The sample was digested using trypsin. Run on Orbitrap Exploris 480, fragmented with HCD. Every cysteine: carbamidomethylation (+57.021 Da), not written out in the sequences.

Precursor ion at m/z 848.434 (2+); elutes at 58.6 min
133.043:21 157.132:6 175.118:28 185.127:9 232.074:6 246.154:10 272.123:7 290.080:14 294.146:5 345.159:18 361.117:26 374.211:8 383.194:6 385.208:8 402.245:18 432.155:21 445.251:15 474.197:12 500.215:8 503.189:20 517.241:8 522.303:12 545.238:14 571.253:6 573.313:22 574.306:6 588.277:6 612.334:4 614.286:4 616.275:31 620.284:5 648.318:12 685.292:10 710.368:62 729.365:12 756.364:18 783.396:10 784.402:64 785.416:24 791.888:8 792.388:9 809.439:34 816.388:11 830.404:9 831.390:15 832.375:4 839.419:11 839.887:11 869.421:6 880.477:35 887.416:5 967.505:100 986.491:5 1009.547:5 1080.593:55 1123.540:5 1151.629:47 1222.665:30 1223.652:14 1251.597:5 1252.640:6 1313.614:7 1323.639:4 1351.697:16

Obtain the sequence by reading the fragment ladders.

The uncharged mass of the precursor at m/z 848.434 (2+) is 1694.853 Da.

Starting from water plus a proton (19.018), the y series reads from the C-terminus:
y1 175.118: +156.100 = R
y2 246.154: +71.036 = A
y3 374.211: +128.057 = Q
y4 445.251: +71.040 = A
y5 573.313: +128.062 = Q
y6 710.368: +137.055 = H
y7 809.439: +99.071 = V
y8 880.477: +71.038 = A
y9 967.505: +87.028 = S
y10 1080.593: +113.088 = L/I
y11 1151.629: +71.036 = A
y12 1222.665: +71.036 = A
y13 1351.697: +129.032 = E
How far from the last y ion to MH+? 344.16 = an open gap

b ladder (N-terminus first), start = proton (1.007):
b2 185.127: +184.120 = possibly A + L/I
b3 345.159: +160.032 = C(+57.02)
b4 474.197: +129.038 = E
b5 545.238: +71.041 = A
b6 616.275: +71.037 = A
b7 729.365: +113.090 = L/I
b8 816.388: +87.023 = S
b9 887.416: +71.028 = A
b10 986.491: +99.075 = V
b11 1123.540: +137.049 = H
b12 1251.597: +128.057 = Q

Combined: (184.120 Da)CEAALSAVHQAQAR. These steps give only the mass of each gap. Leu and Ile weigh the same, so both are written L.

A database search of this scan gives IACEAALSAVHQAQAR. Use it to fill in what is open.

The gap of 184.120 is IA, calculated 184.121.
Total: 1694.852 Da calculated, 1694.853 Da from the precursor.

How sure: 99%
Labelled peaks:
immonium C(cam) 133.043
a2 157.132
y1 175.118
b2 185.127
int. AC 232.074
y2 246.154
int. EAA 272.123
int. CE 290.080
b3 345.159
int. ACE 361.117
y3 374.211
int. EAAL 385.208
int. ACEA 432.155
y4 445.251
b4 474.197
a5 517.241
b5 545.238
y5 573.313
a6 588.277
b6 616.275
y6 710.368
b7 729.365
y14++ 756.364
y15++ 791.888
y15++ M+1 792.388
y7 809.439
b8 816.388
parent-H2O++ 839.419
b9-H2O 869.421
y8 880.477
b9 887.416
y9 967.505
b10 986.491
y10 1080.593
b11 1123.540
y11 1151.629
y12 1222.665
b12 1251.597
y13 1351.697